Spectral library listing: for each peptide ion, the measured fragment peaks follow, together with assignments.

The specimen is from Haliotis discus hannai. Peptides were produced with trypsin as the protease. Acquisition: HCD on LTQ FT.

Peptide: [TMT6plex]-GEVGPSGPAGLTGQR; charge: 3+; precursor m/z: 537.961
141.102 113 int(PA-CO)
155.081 117 int(GP)
167.081 97
169.097 91 int(PA)
175.119 240 y1
216.520 89
216.922 103
216.930 85
224.103 185
226.118 138 int(GPA)
230.170 335 intact tag
248.148 89
276.658 234
312.195 203
326.192 134
360.199 157 y3
367.229 140
369.703 85
376.275 93
388.239 151 a2
416.234 590 b2
461.246 293 y4
487.308 225 a3
515.302 446 b3
544.328 188 a4
552.309 172
554.313 115 b4-H2O
572.324 999 b4
631.352 629 y6
651.376 150
702.389 419 y7
714.380 87
728.413 133 a6
756.408 142 b6
782.416 75 y8-NH3
795.417 102 b7-H2O
799.441 300 y8
813.429 347 b7
856.462 151 y9
943.494 96 y10
Match probability: 0.99

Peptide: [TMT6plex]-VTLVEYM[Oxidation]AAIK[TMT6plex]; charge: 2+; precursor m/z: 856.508
120.081 88
136.076 113 Y immonium
143.082 53
171.076 71
173.149 46
175.119 122
176.159 62
183.149 54
188.160 67
201.123 46
229.167 43
230.170 999 intact tag
232.140 49
248.180 123
301.244 149 a1
301.849 57
329.238 222 b1
343.254 75
344.213 71
376.275 500 y1
386.259 63
430.286 173 b2
489.359 83 y2
515.375 45 a3
543.370 151 b3
560.396 68 y3
603.313 72
631.435 70 y4
642.437 95 b4
672.389 50
714.472 62 y5-CH4SO
716.396 48
771.481 141 b5
812.471 43
824.507 192 p-CH4SO 2+
825.008 245 p-CH4SO 2+ isotope
893.994 50
906.548 54 a6
934.544 57 b6
1006.573 46 y7-CH4SO
Match probability: 0.99

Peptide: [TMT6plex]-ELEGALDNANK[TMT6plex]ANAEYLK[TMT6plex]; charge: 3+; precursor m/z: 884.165
120.081 79
136.076 70 Y immonium
171.076 65
175.119 115
176.160 115
188.160 75
230.170 999 intact tag
248.181 91
251.150 88
301.207 78
301.843 90
331.218 145 a1
359.213 294 b1
361.198 91
376.276 497 y1
472.297 158 b2
489.359 163 y2
539.321 343
588.854 76
601.339 259 b3
652.422 172 y3
658.359 113 b4
662.325 135
702.404 67
729.397 194 b5
807.448 108 b11 2+
842.481 88 b6
843.471 65
847.485 184 y11 2+
852.504 76 y5
878.490 155 p-NH3 3+
899.989 100 b13 2+
957.508 251 b7
966.547 104 y6
1000.026 72 b15 2+
1025.571 68 y15 2+
1032.480 71
1037.582 109 y7
1246.672 121
1247.175 280
Match probability: 0.99

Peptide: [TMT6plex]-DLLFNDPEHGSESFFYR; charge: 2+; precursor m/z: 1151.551
138.055 277
144.065 53
168.065 106
175.119 144 y1
176.159 65
186.076 106
188.159 70
204.086 236
230.170 378 intact tag
273.212 127
301.836 108
301.851 89
321.155 65 y2-NH3
338.181 56 y2
345.197 932 b1
376.276 170
412.820 75
430.285 245 a2
458.280 813 b2
501.181 51
543.370 183 a3
571.365 695 b3
632.318 57 y4
636.358 120
702.743 59
718.432 191 b4
719.352 162 y5
752.389 60
832.472 147 b5
930.478 101 b6-NH3
947.502 828 b6
992.446 165 y8
1129.504 145 y9
1133.550 227
1134.536 364
1173.598 61 b8
1337.591 70 y11-H2O
1338.588 120
1355.601 999 y11
1957.913 58 y16
Match probability: 0.99

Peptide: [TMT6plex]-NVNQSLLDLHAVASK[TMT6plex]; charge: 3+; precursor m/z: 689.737
175.119 127
209.103 125 int(HA)
230.170 999 intact tag
248.180 112
251.150 96 int(LH)
315.259 90
322.187 84 int(LHA)
343.254 150
344.213 100 b1
376.275 795 y1
377.705 175
400.275 117
421.258 83 y6 2+
434.247 79
443.282 139 b2
447.312 394
463.307 269 y2
475.343 90
529.318 451
534.345 488 y3
557.326 91 b3
570.381 151
633.412 483 y4
685.382 127 b4
685.480 152
686.483 186
692.381 100
704.449 508 y5
754.403 110 b5-H2O
772.414 194 b5
841.508 104 y6
848.543 91
849.546 151
885.498 182 b6
954.990 85
955.993 100
1113.609 465 b8
1220.733 88
1222.741 119
1226.693 181 b9
Match probability: 0.99